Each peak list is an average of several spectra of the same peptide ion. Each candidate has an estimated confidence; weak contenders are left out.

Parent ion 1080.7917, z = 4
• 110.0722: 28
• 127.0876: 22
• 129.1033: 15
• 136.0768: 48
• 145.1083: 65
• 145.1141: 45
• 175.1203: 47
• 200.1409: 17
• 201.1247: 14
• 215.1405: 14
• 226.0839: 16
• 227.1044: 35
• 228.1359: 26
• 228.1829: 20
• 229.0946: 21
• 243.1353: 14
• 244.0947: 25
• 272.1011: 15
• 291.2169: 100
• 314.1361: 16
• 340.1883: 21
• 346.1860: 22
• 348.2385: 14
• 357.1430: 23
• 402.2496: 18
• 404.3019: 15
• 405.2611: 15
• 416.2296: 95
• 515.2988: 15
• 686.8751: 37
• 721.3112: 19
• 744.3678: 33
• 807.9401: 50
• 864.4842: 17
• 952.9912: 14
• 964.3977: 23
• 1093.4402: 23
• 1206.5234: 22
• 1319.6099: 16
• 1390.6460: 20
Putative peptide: [+144.1021]-VGDVNDLEK[+144.1021]NLELLNEGC[+57.0215]DK[+144.1021]EIALIENEC[+57.0215]TNGNR
Chance of being right: 0.90
PTMs: an iTRAQ 4-plex tag on the N-terminus, an iTRAQ 4-plex tag on K9, carbamidomethylation on C18, an iTRAQ 4-plex tag on K20 and carbamidomethylation on C29
Chemical formula: C171[13C]9H299N50[15N]3O65S2
Calculated monoisotopic mass: 4319.1375 Da
Intensity explained: 58%
Cleavages seen: 15 of 33
Order taken from the database: V1-D3, N5-D6, L7-N10, L11-E12, L14-D19, K20-I22, N27-E28, C29-N31, G32-N33
Peak assignments: 145.1083 -> whole tag, 175.1203 -> y1, 200.1409 -> int. NL-CO, 215.1405 -> int. LE-CO, 226.0839 -> int. NE-H2O, 228.1359 -> int. NL, 243.1353 -> int. LE, 244.0947 -> int. NE, 346.1860 -> y3, 402.2496 -> int. EK[+144.1021], 416.2296 -> b3, 515.2988 -> b4, 686.8751 -> b10^2, 721.3112 -> y6, 744.3678 -> b6, 807.9401 -> b12^2, 864.4842 -> b13^2, 952.9912 -> y15^2, 964.3977 -> y8, 1093.4402 -> y9, 1206.5234 -> y10, 1319.6099 -> y11, 1390.6460 -> y12

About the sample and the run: In terms of species, the sample is from Plasmodium falciparum. The method of fragmentation was HCD.